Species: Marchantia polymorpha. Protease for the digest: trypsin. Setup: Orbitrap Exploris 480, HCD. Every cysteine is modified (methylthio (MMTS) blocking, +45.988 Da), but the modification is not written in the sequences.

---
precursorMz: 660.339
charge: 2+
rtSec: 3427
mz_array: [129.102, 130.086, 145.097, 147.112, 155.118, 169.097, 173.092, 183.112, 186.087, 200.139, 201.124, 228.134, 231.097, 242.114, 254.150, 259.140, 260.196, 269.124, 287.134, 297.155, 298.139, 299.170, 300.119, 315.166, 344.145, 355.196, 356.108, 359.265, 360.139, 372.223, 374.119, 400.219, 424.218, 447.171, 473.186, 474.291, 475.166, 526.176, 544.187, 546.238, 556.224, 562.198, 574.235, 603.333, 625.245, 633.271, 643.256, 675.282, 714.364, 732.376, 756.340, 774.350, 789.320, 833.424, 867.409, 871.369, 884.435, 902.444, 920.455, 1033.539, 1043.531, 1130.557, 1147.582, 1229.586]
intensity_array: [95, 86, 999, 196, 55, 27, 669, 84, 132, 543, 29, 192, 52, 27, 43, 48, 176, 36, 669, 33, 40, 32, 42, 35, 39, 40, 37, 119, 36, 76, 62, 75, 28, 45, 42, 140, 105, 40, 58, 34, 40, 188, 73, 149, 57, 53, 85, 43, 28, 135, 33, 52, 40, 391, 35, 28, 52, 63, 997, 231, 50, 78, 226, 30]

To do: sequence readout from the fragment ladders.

Since the precursor at m/z 660.339 has charge 2+, its neutral mass is 1318.663 Da.

From the C-terminus, the y series, with water plus one proton (19.018) as its origin:
y1 147.112: +128.094 = K
y2 260.196: +113.084 = L/I
y3 359.265: +99.069 = V
y4 474.291: +115.026 = D
y5 603.333: +129.042 = E
y6 732.376: +129.043 = E
y7 833.424: +101.048 = T
y8 920.455: +87.031 = S
y9 1033.539: +113.084 = L/I
y10 1147.582: +114.043 = N
Subtract the last y ion from the whole peptide (MH+): 172.09 = a gap consistent with A + T

b series from the N-terminal end, starting value H+ (1.007):
b2 173.092: +172.085 = a gap consistent with A + T
b3 287.134: +114.042 = N
b4 400.219: +113.085 = L/I

The steps fix [172.085 Da]NLSTEEDVLK, where a mass stands for residues that they leave open. Each L may be isoleucine.

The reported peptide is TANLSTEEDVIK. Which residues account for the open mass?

172.085 Da is TA, whose residues add up to 172.085.
Peptide mass: 1318.662 Da (calculated).

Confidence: firm, 99%
Marked peaks: 129.102 y1-H2O; 130.086 y1-NH3; 145.097 a2; 147.112 y1; 173.092 b2; 183.112 int(LS-H2O); 186.087 int(AN); 200.139 int(NL-CO); 201.124 int(LS); 228.134 int(NL); 231.097 int(TE); 259.140 a3; 260.196 y2; 269.124 b3-H2O; 287.134 b3; 297.155 int(NLS-H2O); 299.170 int(ANL); 315.166 int(NLS); 344.145 int(EDV); 356.108 int(EED-H2O); 359.265 y3; 360.139 int(TEE); 372.223 a4; 374.119 int(EED); 400.219 b4; 447.171 int(STEE); 473.186 int(EEDV); 474.291 y4; 475.166 int(TEED); 603.333 y5; 714.364 y6-H2O; 732.376 y6; 833.424 y7; 902.444 y8-H2O; 920.455 y8; 1033.539 y9; 1130.557 y10-NH3; 1147.582 y10